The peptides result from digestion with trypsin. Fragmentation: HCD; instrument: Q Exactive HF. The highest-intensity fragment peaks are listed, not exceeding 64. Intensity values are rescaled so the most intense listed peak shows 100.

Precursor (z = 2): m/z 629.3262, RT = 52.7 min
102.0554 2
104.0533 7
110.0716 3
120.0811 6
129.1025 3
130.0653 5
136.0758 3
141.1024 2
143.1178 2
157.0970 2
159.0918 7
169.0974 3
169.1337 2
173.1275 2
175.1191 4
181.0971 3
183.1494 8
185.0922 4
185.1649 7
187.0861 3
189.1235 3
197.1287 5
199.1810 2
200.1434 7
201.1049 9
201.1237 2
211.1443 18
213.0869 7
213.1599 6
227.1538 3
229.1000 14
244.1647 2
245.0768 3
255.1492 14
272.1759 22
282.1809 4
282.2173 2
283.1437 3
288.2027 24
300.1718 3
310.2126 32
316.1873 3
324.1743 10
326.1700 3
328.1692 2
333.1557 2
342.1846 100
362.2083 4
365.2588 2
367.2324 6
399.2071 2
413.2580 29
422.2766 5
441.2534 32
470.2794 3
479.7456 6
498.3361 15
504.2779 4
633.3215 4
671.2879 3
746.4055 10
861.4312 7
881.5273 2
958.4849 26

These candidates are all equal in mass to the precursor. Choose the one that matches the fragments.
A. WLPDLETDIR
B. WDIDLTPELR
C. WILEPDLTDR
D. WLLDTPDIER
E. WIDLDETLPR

The answer is WLPDLETDIR, option A.

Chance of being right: 99%
Ions assigned: y1+ (175.1191); y2+ (288.2027); y4+ (504.2779); y5+ (633.3215); y6+ (746.4055); y7+ (861.4312); y8+ (958.4849); y8++ (479.7456); b2+ (300.1718); a2+ (272.1759); LPD internal (326.1700); PDLETD internal (671.2879); immonium E (102.0554); immonium W (159.0918)